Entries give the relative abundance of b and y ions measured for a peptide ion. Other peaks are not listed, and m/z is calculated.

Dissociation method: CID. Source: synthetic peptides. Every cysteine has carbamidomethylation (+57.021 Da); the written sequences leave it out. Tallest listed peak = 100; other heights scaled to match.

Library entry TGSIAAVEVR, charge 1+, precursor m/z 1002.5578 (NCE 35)
359.1925	3	b4
403.2299	25	y3
430.2296	19	b5
501.2667	43	b6
502.2984	35	y4
573.3355	54	y5
600.3351	46	b7
644.3726	72	y6
729.3777	64	b8
757.4567	75	y7
828.4462	32	b9
844.4887	100	y8
901.5101	65	y9

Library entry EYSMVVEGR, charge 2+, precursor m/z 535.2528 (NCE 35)
232.1404	18	y2
293.1132	5	b2
361.1830	56	y3
380.1452	3	b3
389.1998	4	y7^2
460.2514	100	y4
511.1857	2	b4
559.3198	46	y5
610.2542	7	b5
690.3604	7	y6
709.3225	3	b6
777.3923	19	y7
838.3651	3	b7

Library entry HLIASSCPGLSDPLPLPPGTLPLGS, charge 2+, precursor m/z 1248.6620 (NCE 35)
373.2082	3	y4
486.2922	1	y5
741.4141	4	y8
769.3661	8	b7
838.4669	100	y9
878.4586	1	b17^2
923.4404	1	b9
926.9849	1	b18^2
951.5510	1	y10
1036.5244	11	b10
1048.6038	21	y11
1062.5615	8	b21^2
1111.0879	2	b22^2
1123.5564	9	b11
1167.6300	5	b23^2
1196.1406	6	b24^2
1238.5834	2	b12
1258.7406	2	y13
1373.7675	6	y14
1448.7202	27	b14
1460.7996	7	y15
1630.9050	1	y17
1658.8571	73	b16
1727.9578	7	y18
1755.9098	2	b17

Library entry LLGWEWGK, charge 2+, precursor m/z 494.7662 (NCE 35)
204.1343	1	y2
227.1754	21	b2
284.1969	2	b3
390.2136	4	y3
438.2242	2	y7^2
470.2762	2	b4
519.2562	4	y4
599.3188	2	b5
705.3355	4	y5
762.3569	100	y6
785.3981	2	b6
875.4410	5	y7

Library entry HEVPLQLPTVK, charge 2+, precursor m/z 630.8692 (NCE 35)
267.1088	26	b2
366.1772	24	b3
444.2816	11	y4
448.2842	3	y8^2
457.7584	2	b8^2
497.8184	2	y9^2
557.3657	5	y5
557.8164	1	b10^2
685.4243	2	y6
704.3726	5	b6
798.5084	1	y7
817.4567	14	b7
895.5612	100	y8
914.5094	33	b8
994.6295	47	y9
1015.5571	2	b9
1114.6255	5	b10
1123.6721	11	y10